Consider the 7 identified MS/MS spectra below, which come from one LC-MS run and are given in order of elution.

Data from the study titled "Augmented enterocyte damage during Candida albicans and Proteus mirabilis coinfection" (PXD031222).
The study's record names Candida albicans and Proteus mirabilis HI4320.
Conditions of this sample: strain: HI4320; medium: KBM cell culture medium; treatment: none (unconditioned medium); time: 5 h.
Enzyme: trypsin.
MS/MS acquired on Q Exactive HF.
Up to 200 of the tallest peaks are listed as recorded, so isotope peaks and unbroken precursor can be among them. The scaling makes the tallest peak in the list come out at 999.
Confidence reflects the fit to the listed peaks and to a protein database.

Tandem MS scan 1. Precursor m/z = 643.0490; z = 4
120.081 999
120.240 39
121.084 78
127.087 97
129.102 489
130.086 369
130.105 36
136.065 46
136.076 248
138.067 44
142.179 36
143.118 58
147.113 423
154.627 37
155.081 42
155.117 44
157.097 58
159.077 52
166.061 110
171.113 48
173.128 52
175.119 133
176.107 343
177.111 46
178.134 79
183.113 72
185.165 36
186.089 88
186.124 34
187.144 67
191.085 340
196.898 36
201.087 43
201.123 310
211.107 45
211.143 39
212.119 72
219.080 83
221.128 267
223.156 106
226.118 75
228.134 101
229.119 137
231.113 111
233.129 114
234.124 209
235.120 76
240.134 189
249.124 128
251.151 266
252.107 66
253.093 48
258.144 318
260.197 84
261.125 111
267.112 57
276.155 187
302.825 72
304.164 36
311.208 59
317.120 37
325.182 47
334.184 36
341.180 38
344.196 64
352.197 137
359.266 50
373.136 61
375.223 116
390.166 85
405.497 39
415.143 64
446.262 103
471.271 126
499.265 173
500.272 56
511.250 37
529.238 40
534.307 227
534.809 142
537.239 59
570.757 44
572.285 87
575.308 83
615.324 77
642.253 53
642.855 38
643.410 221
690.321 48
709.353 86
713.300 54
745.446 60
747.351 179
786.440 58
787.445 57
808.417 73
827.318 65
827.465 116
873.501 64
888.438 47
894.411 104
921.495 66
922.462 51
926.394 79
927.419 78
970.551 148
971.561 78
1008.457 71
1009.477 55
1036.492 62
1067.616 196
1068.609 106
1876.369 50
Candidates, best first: {"FTLHPYEHDANVHNFGDEAVEK": 0.99}
Modified residues: none; Protein: Cys-tRNA(Pro)/Cys-tRNA(Cys) deacylase (PMI2176, B4F1P4)
Peak assignments: 147.11 is y1, 276.16 is y2, 375.22 is y3, 446.26 is y4, 575.31 is y5, 690.32 is y6, 747.35 is y7, 894.41 is y8, 1008.46 is y9, 249.12 is b2, 499.27 is b4, 888.44 is b7, 570.76 is b9^2, 129.10 is y1-H2O, 130.09 is y1-NH3, 258.14 is y2-H2O, 231.11 is b2-H2O, 344.20 is b3-H2O, 221.13 is a2, 471.27 is a4, 334.18 is int TLH-H2O, 352.20 is int TLH, 373.14 is int GDEA, 390.17 is int PYE, 642.25 is int PYEHD, 120.08 is immonium F, 136.08 is immonium Y, 121.08 is immonium F iso1, 130.11 is y1-H2O iso1, 500.27 is b4 iso1
Probable second peptide in the scan: M[Oxidation]APPQVSAEVLK, charge 2, m/z 643.34; its peaks: 219.08 is b2, 260.20 is y2, 359.27 is y3, 745.45 is y7, 873.50 is y8, 927.42 is b9, 970.55 is y9

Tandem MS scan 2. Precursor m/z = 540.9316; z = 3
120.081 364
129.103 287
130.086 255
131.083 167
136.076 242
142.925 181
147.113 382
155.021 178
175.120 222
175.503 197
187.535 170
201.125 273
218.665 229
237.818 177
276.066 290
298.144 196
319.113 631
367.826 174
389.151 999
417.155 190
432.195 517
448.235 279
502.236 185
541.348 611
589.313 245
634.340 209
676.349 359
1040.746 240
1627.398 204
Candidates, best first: {"LC[Carbamidomethyl]DLLEENSVDSVK": 0.90}
Modified residues: carbamidomethylation on C2; Protein: DNA-directed RNA polymerase subunit beta' (rpoC, B4EYU8)
Peak assignments: 147.11 is y1, 448.24 is y4, 634.34 is y6, 389.15 is b3, 502.24 is b4, 129.10 is y1-H2O, 130.09 is y1-NH3

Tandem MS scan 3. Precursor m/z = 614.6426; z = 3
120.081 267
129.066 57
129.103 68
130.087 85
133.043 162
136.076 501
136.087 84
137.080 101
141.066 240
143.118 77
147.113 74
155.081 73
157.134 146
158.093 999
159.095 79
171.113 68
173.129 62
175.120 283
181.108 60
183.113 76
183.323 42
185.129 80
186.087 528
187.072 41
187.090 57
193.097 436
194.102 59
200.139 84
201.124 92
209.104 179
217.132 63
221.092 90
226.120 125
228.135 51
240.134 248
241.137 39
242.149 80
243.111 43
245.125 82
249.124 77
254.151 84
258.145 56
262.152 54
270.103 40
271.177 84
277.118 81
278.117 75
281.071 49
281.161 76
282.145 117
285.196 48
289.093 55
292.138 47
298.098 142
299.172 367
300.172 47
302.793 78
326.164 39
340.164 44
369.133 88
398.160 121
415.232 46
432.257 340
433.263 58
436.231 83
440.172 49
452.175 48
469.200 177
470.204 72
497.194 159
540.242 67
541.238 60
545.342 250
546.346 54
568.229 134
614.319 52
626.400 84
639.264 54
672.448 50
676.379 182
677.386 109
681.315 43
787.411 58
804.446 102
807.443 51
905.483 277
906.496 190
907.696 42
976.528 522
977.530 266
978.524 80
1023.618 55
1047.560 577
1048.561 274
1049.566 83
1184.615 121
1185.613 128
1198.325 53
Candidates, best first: {"NALAGAC[Carbamidomethyl]HAATQMLGISR": 0.99}
Modified residues: carbamidomethylation on C7; Protein: Probable aminohydrolase (PMI3674, B4EXM4)
Peak assignments: 175.12 is y1, 262.15 is y2, 432.26 is y4, 545.34 is y5, 676.38 is y6, 804.45 is y7, 905.48 is y8, 976.53 is y9, 1047.56 is y10, 1184.62 is y11, 186.09 is b2, 299.17 is b3, 245.13 is y2-NH3, 415.23 is y4-NH3, 787.41 is y7-NH3, 281.16 is b3-H2O, 282.15 is b3-NH3, 158.09 is a2, 271.18 is a3, 129.07 is int AG, 143.12 is int LG-CO, 157.13 is int AL-CO, 171.11 is int LG, 173.13 is int IS-CO, 181.11 is int HA-CO, 183.11 is int IS-H2O, 185.13 is int AL, 201.12 is int IS, 209.10 is int HA, 240.13 is int GIS-H2O, 242.15 is int LAG, 258.15 is int GIS, 270.10 is int C[Carbamidomethyl]H-CO, 298.10 is int C[Carbamidomethyl]H, 369.13 is int AC[Carbamidomethyl]H, 440.17 is int AC[Carbamidomethyl]HA, 133.04 is immonium C(cam), 159.10 is a2 iso1, 187.09 is b2 iso1, 241.14 is int GIS-H2O iso1, 300.17 is b3 iso1, 433.26 is y4 iso1, 546.35 is y5 iso1, 677.39 is y6 iso1, 977.53 is y9 iso1, 978.52 is y9 iso2, 1048.56 is y10 iso1, 1049.57 is y10 iso2, 1185.61 is y11 iso1

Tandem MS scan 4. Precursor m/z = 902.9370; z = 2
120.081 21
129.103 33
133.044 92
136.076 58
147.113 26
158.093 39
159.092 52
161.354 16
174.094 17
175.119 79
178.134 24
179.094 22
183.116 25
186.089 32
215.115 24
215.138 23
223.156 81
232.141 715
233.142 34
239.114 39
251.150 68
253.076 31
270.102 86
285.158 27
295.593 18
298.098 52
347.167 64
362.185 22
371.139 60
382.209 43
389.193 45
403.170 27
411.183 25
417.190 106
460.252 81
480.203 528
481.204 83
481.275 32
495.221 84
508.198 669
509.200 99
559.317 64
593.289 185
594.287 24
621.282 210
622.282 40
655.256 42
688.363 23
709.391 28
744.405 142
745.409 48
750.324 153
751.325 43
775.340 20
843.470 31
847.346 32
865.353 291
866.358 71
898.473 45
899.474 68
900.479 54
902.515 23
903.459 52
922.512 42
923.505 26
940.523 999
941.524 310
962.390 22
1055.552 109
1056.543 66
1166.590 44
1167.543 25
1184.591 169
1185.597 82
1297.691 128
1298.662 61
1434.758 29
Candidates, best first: {"[Gln->pyro-Glu]-QVC[Carbamidomethyl]HLEDPVGQVIDGR": 0.99}
Modified residues: cyclisation to pyroglutamate on the N-terminus and carbamidomethylation on C3; Protein: Gamma-glutamyl phosphate reductase (proA, B4EUV1)
Peak assignments: 175.12 is y1, 232.14 is y2, 347.17 is y3, 460.25 is y4, 559.32 is y5, 744.41 is y7, 843.47 is y8, 940.52 is y9, 1055.55 is y10, 1184.59 is y11, 371.14 is b3, 508.20 is b4, 621.28 is b5, 750.32 is b6, 865.35 is b7, 158.09 is y1-NH3, 215.12 is y2-NH3, 922.51 is y9-H2O, 1166.59 is y11-H2O, 847.35 is b7-H2O, 183.12 is a2, 480.20 is a4, 593.29 is a5, 186.09 is int GQ, 223.16 is int HL-CO, 251.15 is int HL, 270.10 is int C[Carbamidomethyl]H-CO, 285.16 is int VGQ, 298.10 is int C[Carbamidomethyl]H, 382.21 is int PVGQ, 411.18 is int C[Carbamidomethyl]HL, 481.28 is int PVGQV, 495.22 is int HLED, 133.04 is immonium C(cam), 233.14 is y2 iso1, 481.20 is a4 iso1, 509.20 is b4 iso1, 594.29 is a5 iso1, 622.28 is b5 iso1, 745.41 is y7 iso1, 751.33 is b6 iso1, 866.36 is b7 iso1, 941.52 is y9 iso1, 1185.60 is y11 iso1

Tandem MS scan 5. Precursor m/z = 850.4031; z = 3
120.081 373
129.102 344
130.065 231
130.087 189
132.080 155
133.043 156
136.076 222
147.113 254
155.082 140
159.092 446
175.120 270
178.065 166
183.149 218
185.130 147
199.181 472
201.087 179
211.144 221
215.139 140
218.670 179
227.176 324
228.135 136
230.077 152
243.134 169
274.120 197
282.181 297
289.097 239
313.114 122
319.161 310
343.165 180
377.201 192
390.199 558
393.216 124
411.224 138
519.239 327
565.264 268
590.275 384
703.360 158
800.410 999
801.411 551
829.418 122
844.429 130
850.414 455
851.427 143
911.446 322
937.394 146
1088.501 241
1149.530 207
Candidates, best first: {"LLADNTAFSWDNLC[Carbamidomethyl]QPLAEAGDK": 0.90}
Modified residues: carbamidomethylation on C14; Protein: oligopeptidase A (prlC, B4F015)
Peak assignments: 147.11 is y1, 319.16 is y3, 390.20 is y4, 519.24 is y5, 590.28 is y6, 703.36 is y7, 800.41 is y8, 1088.50 is y10, 227.18 is b2, 129.10 is y1-H2O, 130.09 is y1-NH3, 911.45 is y9-NH3, 199.18 is a2, 183.15 is int PL-CO, 185.13 is int LA, 201.09 is int AE, 211.14 is int PL, 228.14 is int NL, 230.08 is int DN, 274.12 is int SW, 282.18 is int PLA, 289.10 is int C[Carbamidomethyl]Q, 411.22 is int PLAE, 120.08 is immonium F, 133.04 is immonium C(cam), 159.09 is immonium W, 801.41 is y8 iso1

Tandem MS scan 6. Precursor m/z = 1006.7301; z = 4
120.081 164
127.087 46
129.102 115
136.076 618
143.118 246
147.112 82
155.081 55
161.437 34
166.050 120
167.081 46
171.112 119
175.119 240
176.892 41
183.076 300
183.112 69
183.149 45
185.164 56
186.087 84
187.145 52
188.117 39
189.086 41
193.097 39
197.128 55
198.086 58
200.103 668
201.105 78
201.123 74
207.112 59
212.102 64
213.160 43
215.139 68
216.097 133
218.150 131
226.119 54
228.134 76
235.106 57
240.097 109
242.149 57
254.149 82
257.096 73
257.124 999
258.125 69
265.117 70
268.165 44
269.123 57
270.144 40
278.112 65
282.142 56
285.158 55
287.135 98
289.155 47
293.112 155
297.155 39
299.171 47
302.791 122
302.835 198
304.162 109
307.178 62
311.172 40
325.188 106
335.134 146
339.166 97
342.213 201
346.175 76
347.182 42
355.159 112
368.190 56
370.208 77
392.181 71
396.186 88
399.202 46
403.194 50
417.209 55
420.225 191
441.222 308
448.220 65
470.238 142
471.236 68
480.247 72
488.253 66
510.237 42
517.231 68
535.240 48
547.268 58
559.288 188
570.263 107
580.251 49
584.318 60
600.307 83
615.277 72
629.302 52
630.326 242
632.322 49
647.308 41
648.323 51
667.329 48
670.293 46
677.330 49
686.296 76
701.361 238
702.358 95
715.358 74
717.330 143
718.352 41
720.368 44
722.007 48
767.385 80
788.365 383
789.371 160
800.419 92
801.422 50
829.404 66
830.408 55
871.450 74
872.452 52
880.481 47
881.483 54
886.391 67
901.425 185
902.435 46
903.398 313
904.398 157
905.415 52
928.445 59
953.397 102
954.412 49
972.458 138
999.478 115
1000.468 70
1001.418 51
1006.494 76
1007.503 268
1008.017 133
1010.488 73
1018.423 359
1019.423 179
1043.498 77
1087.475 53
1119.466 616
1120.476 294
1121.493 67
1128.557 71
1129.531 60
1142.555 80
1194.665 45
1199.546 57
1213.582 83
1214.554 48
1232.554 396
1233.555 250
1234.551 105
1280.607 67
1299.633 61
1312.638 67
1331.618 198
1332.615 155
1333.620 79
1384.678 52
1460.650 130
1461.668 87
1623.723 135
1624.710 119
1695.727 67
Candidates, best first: {"AQGIGGYGLSLAEEYHQQLVNTAYEVLTDDAFEHER": 0.90}
Modified residues: none; Protein: Glutamate--cysteine ligase (gshA, B4EUV9)
Peak assignments: 175.12 is y1, 304.16 is y2, 441.22 is y3, 570.26 is y4, 717.33 is y5, 788.37 is y6, 903.40 is y7, 1018.42 is y8, 1119.47 is y9, 1232.55 is y10, 1331.62 is y11, 1460.65 is y12, 1623.72 is y13, 200.10 is b2, 257.12 is b3, 370.21 is b4, 647.31 is b7, 287.14 is y2-NH3, 1214.55 is y10-H2O, 183.08 is b2-NH3, 240.10 is b3-NH3, 629.30 is b7-H2O, 999.48 is b19-H2O^2, 342.21 is a4, 143.12 is int GI-CO, 171.11 is int GI, 183.11 is int LS-H2O, 185.16 is int LV-CO, 186.09 is int QG, 187.15 is int LT-CO, 197.13 is int LT-H2O, 198.09 is int NT-H2O, 201.12 is int LS, 207.11 is int AY-CO, 213.16 is int LV, 215.14 is int LT, 216.10 is int NT, 228.13 is int GIG, 235.11 is int AY, 242.15 is int QL, 265.12 is int EY-CO, 278.11 is int GGY, 285.16 is int GIGG, 293.11 is int EY, 299.17 is int QGI, 335.13 is int GGYG, 392.18 is int YEV, 120.08 is immonium F, 136.08 is immonium Y, 201.11 is b2 iso1, 258.13 is b3 iso1, 789.37 is y6 iso1, 904.40 is y7 iso1, 1019.42 is y8 iso1, 1120.48 is y9 iso1, 1233.56 is y10 iso1, 1234.55 is y10 iso2, 1332.62 is y11 iso1, 1333.62 is y11 iso2

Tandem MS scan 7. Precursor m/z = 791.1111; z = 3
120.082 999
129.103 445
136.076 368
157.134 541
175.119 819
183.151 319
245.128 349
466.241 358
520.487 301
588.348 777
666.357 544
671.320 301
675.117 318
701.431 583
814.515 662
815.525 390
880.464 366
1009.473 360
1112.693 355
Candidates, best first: {"LGSEFHIPHGLANALLISNVIR": 0.90}
Modified residues: none; Protein: Aldehyde-alcohol dehydrogenase (adhE, B4EXR9)
Peak assignments: 175.12 is y1, 588.35 is y5, 701.43 is y6, 814.52 is y7, 1112.69 is y10, 671.32 is b6, 120.08 is immonium F, 815.53 is y7 iso1